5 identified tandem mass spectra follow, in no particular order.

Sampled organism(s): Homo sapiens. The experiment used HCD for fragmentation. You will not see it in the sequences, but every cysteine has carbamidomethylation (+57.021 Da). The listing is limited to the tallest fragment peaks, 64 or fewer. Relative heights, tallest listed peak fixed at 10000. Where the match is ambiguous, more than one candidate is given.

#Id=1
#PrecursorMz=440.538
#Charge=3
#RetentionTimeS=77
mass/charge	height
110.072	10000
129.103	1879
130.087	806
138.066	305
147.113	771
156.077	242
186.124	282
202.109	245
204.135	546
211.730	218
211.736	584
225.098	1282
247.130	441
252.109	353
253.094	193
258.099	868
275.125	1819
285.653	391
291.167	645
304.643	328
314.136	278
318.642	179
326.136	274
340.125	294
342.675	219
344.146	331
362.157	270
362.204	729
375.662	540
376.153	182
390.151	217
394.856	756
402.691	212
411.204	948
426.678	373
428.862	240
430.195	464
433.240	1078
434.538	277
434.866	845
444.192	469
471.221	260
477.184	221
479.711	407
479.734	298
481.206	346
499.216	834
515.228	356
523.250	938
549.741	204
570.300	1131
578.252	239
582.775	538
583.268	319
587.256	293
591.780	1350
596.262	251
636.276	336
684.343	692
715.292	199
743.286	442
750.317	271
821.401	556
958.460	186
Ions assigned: y(1) (147.113), y(2) (204.135), y(3) (291.167), y(4) (362.204), y(5) (433.240), y(6) (570.300), y(6)^2 (285.653), y(7) (684.343), y(7)^2 (342.675), y(8) (821.401), y(8)^2 (411.204), y(9) (958.460), y(9)^2 (479.734), y(10)^2 (523.250), y(11)^2 (591.780), y(11)^3 (394.856), b(2) (275.125), b(2)^2 (138.066), b(3) (362.157), b(4) (499.216), b(5) (636.276), b(5)^2 (318.642), b(6) (750.317), b(6)^2 (375.662), b(7)^2 (444.192), b(8)^2 (479.711), b(9)^2 (515.228), b(11)^2 (587.256), y(1)-H2O (129.103), y(1)-NH3 (130.087), y(2)-H2O (186.124), y(8)-NH3^2 (402.691), y(9)-NH3^2 (471.221), y(11)-H2O^2 (582.775), y(11)-NH3^2 (583.268), b(3)-H2O (344.146), b(4)-H2O (481.206), b(10)-H2O^2 (549.741), b(11)-H2O^2 (578.252), a(2) (247.130), precursor-H2O^3 (434.538), precursor-NH3^3 (434.866), HS internal (225.098), HN internal (252.109), Imm-H (110.072)
Peptide matches: {"HHSHHNHAASGK": "very likely, 90%"}
Species: Homo sapiens

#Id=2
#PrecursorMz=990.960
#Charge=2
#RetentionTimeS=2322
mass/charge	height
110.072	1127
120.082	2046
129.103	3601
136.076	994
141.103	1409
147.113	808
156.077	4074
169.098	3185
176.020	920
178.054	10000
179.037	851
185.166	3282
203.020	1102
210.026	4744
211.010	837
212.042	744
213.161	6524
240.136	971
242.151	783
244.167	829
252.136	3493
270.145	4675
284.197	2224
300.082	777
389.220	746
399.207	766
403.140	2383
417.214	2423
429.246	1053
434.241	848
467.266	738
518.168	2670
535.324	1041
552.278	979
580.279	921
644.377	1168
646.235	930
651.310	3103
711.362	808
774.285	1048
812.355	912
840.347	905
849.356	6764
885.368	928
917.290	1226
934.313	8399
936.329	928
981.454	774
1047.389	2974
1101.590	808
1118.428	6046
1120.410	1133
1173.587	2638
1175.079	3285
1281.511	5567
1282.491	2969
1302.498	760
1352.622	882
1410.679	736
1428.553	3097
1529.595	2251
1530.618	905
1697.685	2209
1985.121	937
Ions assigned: y(1) (156.077), y(3) (403.140), y(4) (518.168), y(5) (646.235), y(6) (774.285), y(7) (934.313), y(8) (1047.389), y(9) (1118.428), y(10) (1281.511), y(11) (1428.553), y(12) (1529.595), y(14) (1697.685), y(14)^2 (849.356), b(2) (213.161), b(3) (284.197), y(7)-NH3 (917.290), y(14)-H2O^2 (840.347), b(6)-H2O (535.324), a(2) (185.166), AP-CO internal (141.103), AP internal (169.098), APA internal (240.136), PAT-H2O internal (252.136), PAT internal (270.145), PATF internal (417.214), PATFY internal (580.279), Imm-H (110.072), Imm-F (120.082), Imm-Y (136.076)
Peptide matches: {"VLAPATFYAICQQDSCH": "near certain, 99%"}
Species: Homo sapiens

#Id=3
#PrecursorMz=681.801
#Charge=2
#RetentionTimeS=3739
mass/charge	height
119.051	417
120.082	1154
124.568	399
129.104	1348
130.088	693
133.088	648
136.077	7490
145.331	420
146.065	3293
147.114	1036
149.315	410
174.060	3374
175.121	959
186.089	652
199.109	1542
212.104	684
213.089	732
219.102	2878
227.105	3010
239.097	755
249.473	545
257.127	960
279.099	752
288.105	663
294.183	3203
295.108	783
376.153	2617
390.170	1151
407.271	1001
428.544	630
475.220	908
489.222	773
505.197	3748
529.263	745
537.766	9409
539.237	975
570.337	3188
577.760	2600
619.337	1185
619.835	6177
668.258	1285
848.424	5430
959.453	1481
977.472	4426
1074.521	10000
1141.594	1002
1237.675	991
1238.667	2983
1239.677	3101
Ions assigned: y(1) (147.114), y(2) (294.183), y(3) (407.271), y(4) (570.337), y(6) (848.424), y(7) (977.472), y(8) (1074.521), y(8)^2 (537.766), y(1)-H2O (129.104), y(1)-NH3 (130.088), y(7)-H2O (959.453), y(8)-NH3^2 (529.263), PE-CO internal (199.109), NP internal (212.104), PE internal (227.105), YD internal (279.099), PEY internal (390.170), PEYD internal (505.197), Imm-F (120.082), Imm-Y (136.077)
Peptide matches: {"(carb)-MNPEYDYLFK": "very likely, 90%"}

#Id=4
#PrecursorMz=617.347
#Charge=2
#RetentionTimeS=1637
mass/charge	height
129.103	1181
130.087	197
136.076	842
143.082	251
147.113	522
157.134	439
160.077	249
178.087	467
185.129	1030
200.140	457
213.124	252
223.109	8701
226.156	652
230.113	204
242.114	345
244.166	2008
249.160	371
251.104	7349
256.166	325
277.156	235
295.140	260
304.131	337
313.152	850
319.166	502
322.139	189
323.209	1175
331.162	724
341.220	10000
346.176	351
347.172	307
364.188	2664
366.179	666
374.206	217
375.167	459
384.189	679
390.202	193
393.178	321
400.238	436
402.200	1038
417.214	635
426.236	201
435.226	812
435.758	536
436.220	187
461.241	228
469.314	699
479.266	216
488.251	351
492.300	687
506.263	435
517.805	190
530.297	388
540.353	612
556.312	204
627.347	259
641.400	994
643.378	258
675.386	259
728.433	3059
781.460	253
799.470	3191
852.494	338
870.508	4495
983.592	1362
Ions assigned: y(1) (147.113), y(2) (244.166), y(3) (341.220), y(4) (469.314), y(5) (540.353), y(6) (641.400), y(7) (728.433), y(8) (799.470), y(8)^2 (400.238), y(9) (870.508), y(9)^2 (435.758), y(10) (983.592), y(10)^2 (492.300), b(2) (251.104), b(3) (364.188), b(4) (435.226), b(5) (506.263), y(1)-H2O (129.103), y(1)-NH3 (130.087), y(2)-H2O (226.156), y(3)-H2O (323.209), y(8)-H2O (781.460), y(9)-H2O (852.494), b(3)-H2O (346.176), b(4)-H2O (417.214), b(5)-H2O (488.251), a(2) (223.109), AA internal (143.082), IA-CO internal (157.134), IA internal (185.129), AK internal (200.140), AAS internal (230.113), YI-CO internal (249.160), IAA internal (256.166), YI internal (277.156), AAST internal (331.162), Imm-Y (136.076)
Peptide matches: {"SYIAASTAKPPK": "near certain, 99%"}
Species: Homo sapiens

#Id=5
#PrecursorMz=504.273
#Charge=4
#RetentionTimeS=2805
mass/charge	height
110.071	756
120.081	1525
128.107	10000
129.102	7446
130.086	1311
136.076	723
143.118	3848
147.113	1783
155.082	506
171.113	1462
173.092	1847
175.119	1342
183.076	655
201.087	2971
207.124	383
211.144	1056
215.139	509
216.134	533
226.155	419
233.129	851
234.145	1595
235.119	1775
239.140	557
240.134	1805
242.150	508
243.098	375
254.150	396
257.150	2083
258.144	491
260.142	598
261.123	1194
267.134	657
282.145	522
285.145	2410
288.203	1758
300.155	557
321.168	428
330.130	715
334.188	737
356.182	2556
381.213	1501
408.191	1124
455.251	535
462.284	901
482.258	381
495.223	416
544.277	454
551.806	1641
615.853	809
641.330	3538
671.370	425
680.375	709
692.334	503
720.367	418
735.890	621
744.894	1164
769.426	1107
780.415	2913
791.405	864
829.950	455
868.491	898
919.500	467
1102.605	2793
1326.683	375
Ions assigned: y(1) (147.113), y(2) (234.145), y(3) (381.213), y(4) (544.277), y(5) (641.330), y(5)^2 (321.168), y(6) (769.426), y(7) (868.491), y(9) (1102.605), y(9)^2 (551.806), y(10)^2 (615.853), y(11)^2 (680.375), y(12)^2 (744.894), y(13)^2 (780.415), y(14)^2 (829.950), b(2) (285.145), b(3) (356.182), b(4) (455.251), y(1)-H2O (129.102), y(1)-NH3 (130.086), y(2)-H2O (216.134), y(11)-H2O^2 (671.370), b(2)-H2O (267.134), a(1) (128.107), AV-CO internal (143.118), AV internal (171.113), EA-CO internal (173.092), EA-H2O internal (183.076), EA internal (201.087), PH-CO internal (207.124), KP internal (226.155), PY-CO internal (233.129), PH internal (235.119), EK-H2O internal (240.134), AVA internal (242.150), EK internal (258.144), PY internal (261.123), EAV-H2O internal (282.145), EAV internal (300.155), AEE internal (330.130), PHV internal (334.188), PYF internal (408.191), KPHV internal (462.284), PYFS internal (495.223), Imm-H (110.071), Imm-F (120.081), Imm-Y (136.076)
Peptide matches: {"(ac)-LEAVAEEKPHVKPYFSK": "near certain, 99%"}
Species: Homo sapiens